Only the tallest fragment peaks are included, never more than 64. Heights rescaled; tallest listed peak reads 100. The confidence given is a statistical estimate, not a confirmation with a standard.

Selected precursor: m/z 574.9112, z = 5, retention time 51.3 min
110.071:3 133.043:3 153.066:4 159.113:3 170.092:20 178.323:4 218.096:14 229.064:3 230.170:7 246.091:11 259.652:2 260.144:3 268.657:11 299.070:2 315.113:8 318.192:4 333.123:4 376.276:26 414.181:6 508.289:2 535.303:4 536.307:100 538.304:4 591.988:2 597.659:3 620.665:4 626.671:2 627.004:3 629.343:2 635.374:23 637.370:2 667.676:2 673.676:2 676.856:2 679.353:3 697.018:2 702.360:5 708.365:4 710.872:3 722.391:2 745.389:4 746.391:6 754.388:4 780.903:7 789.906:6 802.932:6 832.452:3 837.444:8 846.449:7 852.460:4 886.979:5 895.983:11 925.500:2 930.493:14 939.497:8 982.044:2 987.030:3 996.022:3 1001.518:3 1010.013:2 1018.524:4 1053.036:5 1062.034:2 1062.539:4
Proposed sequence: NMSVIAHVDHGK[+229.1629]STLTDSLVC[+57.0215]K[+229.1629]
Chance of being right: 0.90
PTMs: a TMT 6/10/11-plex tag on K12, carbamidomethylation on C21 and a TMT 6/10/11-plex tag on K22 | Matched intensity: 57% | Organism: Homo sapiens | Measured neutral mass: 2869.520 Da | Residues the ladder does not order: N1-M2, V4-D17
What each peak is:
y1: 376.28
y2: 536.31
y2++: 268.66
y3: 635.37
y3++: 318.19
b2: 246.09
b3: 333.12
b17++: 1018.52
b17+++: 679.35
b18++: 1062.03
b18+++: 708.37
y2-NH3++: 260.14
b2-NH3: 229.06
b3-H2O: 315.11
b4-H2O: 414.18
b17-NH3++: 1010.01
b18-H2O++: 1053.04
a2: 218.10
H immonium: 110.07
C(cam) immonium: 133.04
tag ion: 230.17
b18++ 13C: 1062.54

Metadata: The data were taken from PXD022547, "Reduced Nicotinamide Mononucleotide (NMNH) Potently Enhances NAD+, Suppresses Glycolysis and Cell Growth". Species: Homo sapiens. Conditions of this sample: material: cultured cells. Cleaved with trypsin. The measurements used Orbitrap Fusion Lumos as the mass spectrometer and HCD for fragmentation.